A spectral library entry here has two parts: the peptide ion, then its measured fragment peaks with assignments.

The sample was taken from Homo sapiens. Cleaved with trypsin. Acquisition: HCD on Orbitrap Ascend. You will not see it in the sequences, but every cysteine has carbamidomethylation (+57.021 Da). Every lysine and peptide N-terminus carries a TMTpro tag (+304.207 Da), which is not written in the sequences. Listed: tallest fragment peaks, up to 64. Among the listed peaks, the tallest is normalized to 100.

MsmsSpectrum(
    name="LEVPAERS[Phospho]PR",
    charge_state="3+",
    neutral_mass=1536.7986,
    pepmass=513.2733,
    data={158.092: (2, "y1-NH3"), 175.118: (22, "y1"), 198.134: 6, 228.134: 3, 249.150: (6, "y4-H3PO4 2+"), 254.161: (3, "y2-H2O"), 255.145: (5, "y2-NH3"), 272.171: (100, "y2"), 298.139: (3, "y4 2+"), 305.213: (4, "intact tag"), 313.223: 4, 341.193: (3, "y3-H3PO4"), 389.202: 5, 397.716: (10, "y7-H3PO4 2+"), 418.298: (10, "b1"), 428.260: 5, 446.705: (9, "y7 2+"), 447.250: (13, "y8-H3PO4 2+"), 456.254: 3, 474.611: 5, 480.287: 3, 480.614: (92, "p-H3PO4 3+"), 486.617: 26, 497.292: (2, "y4-H3PO4"), 519.346: (3, "a2"), 523.261: 5, 536.327: 2, 546.336: 4, 547.341: (42, "b2"), 550.324: (10, "b7 2+"), 570.838: 4, 575.829: 2, 579.843: 4, 584.835: (72, "b8-H3PO4 2+"), 593.841: 7, 618.415: (3, "a3"), 619.827: 6, 631.336: 3, 633.823: (12, "b8 2+"), 639.351: 2, 639.850: 9, 640.350: 11, 642.357: 8, 643.356: 8, 646.409: (21, "b3"), 649.354: 3, 651.863: 2, 655.350: 3, 680.345: 2, 685.398: 11, 734.394: 4, 752.404: 5, 777.398: 10, 794.425: (15, "y7-H3PO4"), 795.347: (3, "y6"), 892.401: (10, "y7"), 893.492: (3, "y8-H3PO4"), 912.522: 6, 943.542: (5, "b6"), 1007.523: 3, 1008.525: 5, 1011.536: 3, 1013.545: 3, 1022.535: (4, "y9-H3PO4")}
)
Probability: 0.99